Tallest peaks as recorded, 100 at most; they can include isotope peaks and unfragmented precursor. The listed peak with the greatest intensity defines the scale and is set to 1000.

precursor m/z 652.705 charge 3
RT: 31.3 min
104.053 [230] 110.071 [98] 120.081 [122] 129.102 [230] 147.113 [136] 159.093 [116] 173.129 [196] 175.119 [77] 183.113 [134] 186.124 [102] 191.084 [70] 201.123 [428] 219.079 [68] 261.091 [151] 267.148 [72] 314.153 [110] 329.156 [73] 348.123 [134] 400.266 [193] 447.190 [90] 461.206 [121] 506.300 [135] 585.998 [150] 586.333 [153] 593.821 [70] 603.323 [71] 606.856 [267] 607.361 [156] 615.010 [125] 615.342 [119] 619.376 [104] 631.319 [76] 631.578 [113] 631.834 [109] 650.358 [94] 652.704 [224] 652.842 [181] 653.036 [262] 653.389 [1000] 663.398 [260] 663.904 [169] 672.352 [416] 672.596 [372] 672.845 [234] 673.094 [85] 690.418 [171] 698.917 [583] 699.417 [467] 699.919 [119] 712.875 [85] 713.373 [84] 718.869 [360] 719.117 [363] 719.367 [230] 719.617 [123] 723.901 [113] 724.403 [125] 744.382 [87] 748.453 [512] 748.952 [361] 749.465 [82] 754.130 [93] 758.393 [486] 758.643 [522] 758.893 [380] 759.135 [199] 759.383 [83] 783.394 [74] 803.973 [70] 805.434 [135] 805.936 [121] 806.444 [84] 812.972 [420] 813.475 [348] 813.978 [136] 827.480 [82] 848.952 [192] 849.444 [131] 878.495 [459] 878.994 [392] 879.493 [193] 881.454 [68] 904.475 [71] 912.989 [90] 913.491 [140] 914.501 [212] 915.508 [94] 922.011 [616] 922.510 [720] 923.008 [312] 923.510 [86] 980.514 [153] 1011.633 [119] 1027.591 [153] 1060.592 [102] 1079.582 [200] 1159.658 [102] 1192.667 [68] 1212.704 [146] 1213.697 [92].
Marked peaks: immonium M 104.053, immonium H 110.071, y1-H2O 129.102, y1 147.113, a2 173.129, b2-H2O 183.113, int. GK 186.124, int. SM-CO 191.084, b2 201.123, int. SM 219.079, int. ME 261.091, b3-H2O 314.153, int. SME 348.123, int. SMEV 447.190, b4 461.206, y5 506.300, y17³⁺ 585.998, y17³⁺+i 586.333, y12²⁺ 606.856, y12²⁺+i 607.361, y18³⁺ 615.010, y18³⁺+i 615.342, y6 619.376, b6 631.319, precursor³⁺ 652.704, precursor³⁺+i 653.036, y13²⁺ 663.398, y13²⁺+i 663.904, y7 690.418, y14²⁺ 698.917, y14²⁺+i 699.417, y14²⁺+2i 699.919, y15²⁺ 748.453, y15²⁺+i 748.952, y16-H2O²⁺ 803.973, y16²⁺ 812.972, y16²⁺+i 813.475, y16²⁺+2i 813.978, y8 827.480, y17²⁺ 878.495, y17²⁺+i 878.994, y17²⁺+2i 879.493, y18-NH3²⁺ 913.491, y9 914.501, y9+i 915.508, y18²⁺ 922.011, y18²⁺+i 922.510, y18²⁺+2i 923.008, y18²⁺+3i 923.510, y10 1027.591, y12 1212.704, y12+i 1213.697
Interpretation: ISMEVALGKISHAISSGKK, probability 0.99
Mods: none; Molecular formula: C85H150N24O26S; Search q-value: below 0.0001; Order not shown by the fragments: G8-K9, S15-K18

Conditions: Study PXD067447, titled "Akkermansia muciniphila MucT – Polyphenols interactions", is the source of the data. The biological source of the sample is Akkermansia muciniphila ATCC BAA-835. Proteins were proteolysed with trypsin. Mass spectrometer Orbitrap Exploris 480, fragmentation HCD.